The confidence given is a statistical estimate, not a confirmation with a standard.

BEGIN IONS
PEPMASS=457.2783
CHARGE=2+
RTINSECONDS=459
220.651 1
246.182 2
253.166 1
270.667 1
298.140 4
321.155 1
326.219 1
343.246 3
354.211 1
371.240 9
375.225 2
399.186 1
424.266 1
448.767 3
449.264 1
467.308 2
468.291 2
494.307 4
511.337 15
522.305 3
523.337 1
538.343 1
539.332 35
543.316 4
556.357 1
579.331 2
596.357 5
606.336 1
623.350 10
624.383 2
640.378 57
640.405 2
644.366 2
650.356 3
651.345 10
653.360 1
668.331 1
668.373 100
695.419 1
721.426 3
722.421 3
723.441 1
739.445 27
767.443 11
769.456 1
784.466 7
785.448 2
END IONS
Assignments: 246.182 is y2+, 375.225 is y3+, 543.316 is y5+, 644.366 is y6+, 371.240 is b3+, 468.291 is b4+, 539.332 is b5+, 668.373 is b6+, 767.443 is b7+, 739.445 is y7-H2O+, 253.166 is b2-NH3+, 354.211 is b3-NH3+, 522.305 is b5-NH3+, 651.345 is b6-NH3+, 343.246 is a3+, 511.337 is a5+, 640.378 is a6+, 448.767 is parent-NH3++, 298.140 is int. PAE, 399.186 is int. TPAE
Top hit: RLTPAEVK
Certainty: firm, 99%
Next best: -
Modified residues: none | Calculated mass: 912.5393 Da | Mass error: +3.0 ppm | Share of listed intensity explained: 83% | Backbone bonds with an ion: 6 of 7 | Observed mass: 912.542 Da | Residues the ladder does not order: R1-L2

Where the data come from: Organism(s): Adineta vaga. Recorded for this sample: material: whole animal soluble protein extract. Digest: trypsin. Tandem mass spectra were obtained on timsTOF Pro.